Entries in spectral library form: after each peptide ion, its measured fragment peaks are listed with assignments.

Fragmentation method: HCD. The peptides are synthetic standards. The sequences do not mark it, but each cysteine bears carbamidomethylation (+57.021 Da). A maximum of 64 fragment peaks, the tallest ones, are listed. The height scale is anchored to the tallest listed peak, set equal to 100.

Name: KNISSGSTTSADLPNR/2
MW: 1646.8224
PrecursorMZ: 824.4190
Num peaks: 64
101.107 5 a1
129.102 44
171.112 8
175.118 8 y1
197.164 5
198.124 5
200.139 16 int(NI-CO)
208.107 6
209.092 6
225.132 5 b2-H2O
226.118 22 b2-NH3
228.134 9 int(NI)
243.145 18 b2
254.158 3
311.208 4
312.163 3
314.137 3
315.165 4 int(NIS)
328.234 6 a3
338.218 12 b3-H2O
339.204 8 b3-NH3
356.229 29 b3
369.187 12 y3-NH3
386.214 34 y3
387.596 3
396.128 3
402.234 12
425.251 6 b4-H2O
443.262 13 b4
499.298 100 y4
530.293 9 b5
614.329 7 y5
674.346 5 b7
675.195 3
685.362 7 y6
757.385 4 b8-H2O
772.396 16 y7
775.393 3 b8
784.886 4
792.904 6
802.400 6
806.407 9
807.389 6
815.418 19 parent-H2O 2+
815.909 35 parent-NH3 2+
873.439 15 y8
974.495 19 y9
1061.523 16 y10
1118.542 43 y11
1149.522 21 b12
1150.540 14
1187.562 5 y12-H2O
1205.578 44 y12
1262.625 7 b13
1263.610 6
1274.590 6 y13-H2O
1292.605 91 y13
1294.596 16
1405.687 34 y14
1519.730 31 y15
1520.704 18
1521.729 5
1530.699 10
1560.336 3
Confidence: confident

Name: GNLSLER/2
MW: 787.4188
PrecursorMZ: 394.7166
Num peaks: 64
112.087 4 immonium R-NH3
115.050 5
115.087 2
116.071 7
127.050 41
138.019 3
144.077 5 a2
154.061 4 b2-H2O
155.045 37 b2-NH3
155.118 5
158.092 8 y1-NH3
166.087 2
172.072 66 b2
173.128 21 int(LS-CO)
175.119 74 y1
183.113 23 int(LS-H2O)
195.113 5
200.139 5
201.123 16 int(LS)
205.097 2
211.108 2
215.139 7 int(LE-CO)
223.108 2
226.119 5
227.103 2
240.134 41
243.134 8 int(LE)
244.130 3 y4-NH3 2+
251.114 2
252.098 3
252.134 3
264.134 3
268.129 6 b3-NH3
269.124 19
270.147 6
280.128 3
282.144 4
285.156 2 b3
286.152 4 y2-H2O
287.134 20 y2-NH3
296.196 3
298.139 3
304.161 24 y2
309.155 9
327.166 9
330.165 3 int(SLE)
337.151 7
348.686 3
349.180 3
355.160 5 b4-NH3
365.221 2
382.208 6
400.220 7 y3-NH3
417.245 60 y3
469.241 2
474.266 2
486.267 5 y4-H2O
487.252 7 y4-NH3
504.278 100 y4
514.262 3
599.351 4 y5-H2O
600.342 3
617.361 34 y5
627.344 2
Confidence: confident